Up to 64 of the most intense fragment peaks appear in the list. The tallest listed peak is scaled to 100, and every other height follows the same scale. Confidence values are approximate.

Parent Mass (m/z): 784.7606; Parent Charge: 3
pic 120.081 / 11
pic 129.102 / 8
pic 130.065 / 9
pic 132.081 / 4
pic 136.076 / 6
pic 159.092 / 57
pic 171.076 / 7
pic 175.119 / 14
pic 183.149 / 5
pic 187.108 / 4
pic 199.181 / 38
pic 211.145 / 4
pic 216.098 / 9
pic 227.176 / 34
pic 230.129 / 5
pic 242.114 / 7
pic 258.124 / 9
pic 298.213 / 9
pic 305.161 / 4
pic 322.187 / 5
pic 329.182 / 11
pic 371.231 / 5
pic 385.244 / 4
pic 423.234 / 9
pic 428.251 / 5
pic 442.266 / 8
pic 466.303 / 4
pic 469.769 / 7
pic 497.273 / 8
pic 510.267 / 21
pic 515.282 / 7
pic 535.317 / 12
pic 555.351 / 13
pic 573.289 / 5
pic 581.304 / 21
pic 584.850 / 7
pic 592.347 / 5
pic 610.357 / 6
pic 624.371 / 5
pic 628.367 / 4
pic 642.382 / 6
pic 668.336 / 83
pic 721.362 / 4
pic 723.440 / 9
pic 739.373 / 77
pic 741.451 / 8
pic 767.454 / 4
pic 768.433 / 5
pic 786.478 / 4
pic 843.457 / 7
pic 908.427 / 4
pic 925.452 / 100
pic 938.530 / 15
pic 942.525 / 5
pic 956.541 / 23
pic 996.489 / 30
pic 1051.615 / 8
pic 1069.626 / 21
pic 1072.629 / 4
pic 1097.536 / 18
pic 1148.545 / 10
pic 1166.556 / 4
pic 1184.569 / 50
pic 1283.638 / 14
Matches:
1. LLASGLSVSQLVSTAWASASTFR [0.99]
PTMs: none
Elemental formula: C105H170N28O33
Monoisotopic mass: 2351.2485 Da
Precursor error: +4.9 ppm
Bond coverage: 20 of 22
Fragment ions: 120.081 = F immonium, 159.092 = W immonium, 175.119 = y1, 187.108 = int. SV, 199.181 = a2, 216.098 = int. SQ, 227.176 = b2, 230.129 = int. AW-CO, 258.124 = int. AW, 298.213 = b3, 305.161 = y2-NH3, 322.187 = y2, 329.182 = int. SQL, 385.244 = b4, 423.234 = y3, 428.251 = int. VSQL, 442.266 = b5, 510.267 = y4, 555.351 = b6, 581.304 = y5, 624.371 = b7-H2O, 642.382 = b7, 668.336 = y6, 721.362 = y7-H2O, 723.440 = b8-H2O, 739.373 = y7, 741.451 = b8, 908.427 = y8-NH3, 925.452 = y8, 938.530 = b10-H2O, 956.541 = b10, 996.489 = y9, 1051.615 = b11-H2O, 1069.626 = b11, 1097.536 = y10, 1166.556 = y11-H2O, 1184.569 = y11, 1283.638 = y12

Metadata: Digestion: trypsin. Instrument = Orbitrap Exploris 480; fragmentation = HCD.